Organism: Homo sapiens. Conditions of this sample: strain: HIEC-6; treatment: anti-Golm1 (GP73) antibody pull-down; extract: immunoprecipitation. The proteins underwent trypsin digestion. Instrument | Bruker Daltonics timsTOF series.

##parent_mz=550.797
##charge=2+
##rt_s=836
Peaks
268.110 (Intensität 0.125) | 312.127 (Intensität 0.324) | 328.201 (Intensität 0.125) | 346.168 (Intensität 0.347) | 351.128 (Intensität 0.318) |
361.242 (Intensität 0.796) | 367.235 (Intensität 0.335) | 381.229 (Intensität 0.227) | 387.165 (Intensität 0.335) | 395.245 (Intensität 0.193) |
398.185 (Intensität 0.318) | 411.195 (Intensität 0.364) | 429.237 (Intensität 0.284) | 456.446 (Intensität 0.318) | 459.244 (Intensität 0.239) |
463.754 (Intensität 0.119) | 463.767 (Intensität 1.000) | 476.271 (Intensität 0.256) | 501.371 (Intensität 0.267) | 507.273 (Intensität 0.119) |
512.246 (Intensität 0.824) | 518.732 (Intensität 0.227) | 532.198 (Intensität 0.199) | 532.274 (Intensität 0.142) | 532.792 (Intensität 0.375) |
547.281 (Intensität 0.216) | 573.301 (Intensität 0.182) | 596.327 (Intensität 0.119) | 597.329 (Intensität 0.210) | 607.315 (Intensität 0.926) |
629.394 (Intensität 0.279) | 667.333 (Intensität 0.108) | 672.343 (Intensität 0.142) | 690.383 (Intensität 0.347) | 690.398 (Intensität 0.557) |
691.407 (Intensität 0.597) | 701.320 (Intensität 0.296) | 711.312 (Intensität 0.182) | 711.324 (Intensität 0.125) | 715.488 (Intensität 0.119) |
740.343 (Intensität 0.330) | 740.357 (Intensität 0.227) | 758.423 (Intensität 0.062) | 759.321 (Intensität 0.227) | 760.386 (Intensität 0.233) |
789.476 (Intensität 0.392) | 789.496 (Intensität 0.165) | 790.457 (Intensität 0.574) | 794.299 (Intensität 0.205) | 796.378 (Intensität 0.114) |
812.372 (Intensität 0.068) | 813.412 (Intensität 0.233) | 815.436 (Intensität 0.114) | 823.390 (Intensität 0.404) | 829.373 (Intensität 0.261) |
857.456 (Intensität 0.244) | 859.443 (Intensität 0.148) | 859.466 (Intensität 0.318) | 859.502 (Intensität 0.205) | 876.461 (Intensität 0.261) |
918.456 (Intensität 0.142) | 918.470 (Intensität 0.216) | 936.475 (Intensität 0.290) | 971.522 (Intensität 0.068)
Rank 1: SSHVTIDTLK
Match confidence: almost certain
Runners-up: none
Modifications: none
Elemental formula: C47H81N13O17
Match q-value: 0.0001
Protein: Melanotransferrin (MELTF, P08582)
Measured neutral mass: 1099.579 Da
Peak identities: 463.767 y8++, 607.315 b6-H2O, 512.246 b5, 361.242 y3, 690.398 y6, 823.390 b8-H2O, 789.476 y7, 411.195 b4, 312.127 b3, 936.475 b9-H2O, 476.271 y4, 459.244 y4-NH3, 740.357 b7, 395.245 y7++